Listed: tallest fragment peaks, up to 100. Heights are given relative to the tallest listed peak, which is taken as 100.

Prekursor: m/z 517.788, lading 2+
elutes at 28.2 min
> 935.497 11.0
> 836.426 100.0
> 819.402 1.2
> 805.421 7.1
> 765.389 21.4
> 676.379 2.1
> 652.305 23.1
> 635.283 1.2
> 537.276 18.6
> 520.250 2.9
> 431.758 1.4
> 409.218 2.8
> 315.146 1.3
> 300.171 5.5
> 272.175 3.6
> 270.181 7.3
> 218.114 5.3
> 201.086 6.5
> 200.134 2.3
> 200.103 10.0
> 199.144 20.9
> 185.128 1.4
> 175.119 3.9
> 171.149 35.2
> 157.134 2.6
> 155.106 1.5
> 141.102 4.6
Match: VVALDQSFR
Match confidence: very high
Intensity explained: 83%
Observed mass: 1033.561 Da
Marked peaks: 836.426: y7, 171.149: a2, 652.305: y5, 765.389: y6, 199.144: b2, 537.276: y4, 935.497: y8, 270.181: b3, 175.119: y1, 520.250: y4-NH3, 409.218: y3, 157.134: int(AL-CO), 185.128: int(AL), 635.283: y5-NH3, 819.402: y7-NH3

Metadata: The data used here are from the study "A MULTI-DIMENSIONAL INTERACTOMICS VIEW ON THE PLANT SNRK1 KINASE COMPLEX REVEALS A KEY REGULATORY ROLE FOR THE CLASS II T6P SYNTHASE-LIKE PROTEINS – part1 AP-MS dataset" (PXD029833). The biological source of the sample is Arabidopsis thaliana. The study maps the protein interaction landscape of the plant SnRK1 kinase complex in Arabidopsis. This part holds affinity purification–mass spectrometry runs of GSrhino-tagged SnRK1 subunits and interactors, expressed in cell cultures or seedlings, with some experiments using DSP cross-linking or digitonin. Digestion enzyme: trypsin.